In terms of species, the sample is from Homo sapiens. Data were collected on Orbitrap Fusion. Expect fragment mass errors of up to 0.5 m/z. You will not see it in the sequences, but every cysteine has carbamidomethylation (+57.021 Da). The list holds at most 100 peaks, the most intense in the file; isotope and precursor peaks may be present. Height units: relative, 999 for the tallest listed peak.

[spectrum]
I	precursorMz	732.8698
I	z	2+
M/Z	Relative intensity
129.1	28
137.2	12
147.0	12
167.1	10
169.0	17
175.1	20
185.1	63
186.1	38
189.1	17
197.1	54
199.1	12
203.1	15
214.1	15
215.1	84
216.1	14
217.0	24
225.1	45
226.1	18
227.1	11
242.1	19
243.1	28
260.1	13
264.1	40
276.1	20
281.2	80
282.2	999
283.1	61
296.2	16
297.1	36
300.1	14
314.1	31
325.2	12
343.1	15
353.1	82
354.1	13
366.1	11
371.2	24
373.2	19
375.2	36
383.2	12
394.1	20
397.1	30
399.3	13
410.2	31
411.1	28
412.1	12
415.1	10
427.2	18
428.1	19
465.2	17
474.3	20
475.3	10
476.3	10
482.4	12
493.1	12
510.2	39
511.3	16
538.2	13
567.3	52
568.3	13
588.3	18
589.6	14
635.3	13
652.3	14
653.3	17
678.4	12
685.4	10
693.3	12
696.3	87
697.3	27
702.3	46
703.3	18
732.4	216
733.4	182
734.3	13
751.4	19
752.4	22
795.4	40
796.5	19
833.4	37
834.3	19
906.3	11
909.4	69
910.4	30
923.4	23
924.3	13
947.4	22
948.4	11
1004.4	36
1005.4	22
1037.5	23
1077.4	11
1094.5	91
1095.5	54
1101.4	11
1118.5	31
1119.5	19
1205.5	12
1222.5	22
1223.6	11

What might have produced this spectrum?
ELQGQNVEAVDPR[Label:13C(6)15N(4)] (very strong, 99%)

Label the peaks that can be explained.
y(1): 185.1
a(2): 215.1
b(2)-18: 225.1
b(2): 243.1
y(2)-18: 264.1
y(2): 282.2
b(3)-18: 353.1
b(3): 371.2
y(3): 397.1
b(4)-18: 410.2
y(5): 567.3
y(5) isotope: 568.3
y(6): 696.3
y(6) isotope: 697.3
b(7)-17: 752.4
y(7): 795.4
y(7) isotope: 796.5
y(8): 909.4
y(8) isotope: 910.4
y(9): 1037.5
y(10): 1094.5
y(10) isotope: 1095.5
y(11): 1222.5
y(11) isotope: 1223.6

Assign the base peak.
The annotation at m/z 282.2 is y(2), which stands for the last 2 residues (PR), charge 1+.

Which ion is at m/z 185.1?
Peak m/z 185.1 -> y(1): the last residue (R), charge 1+.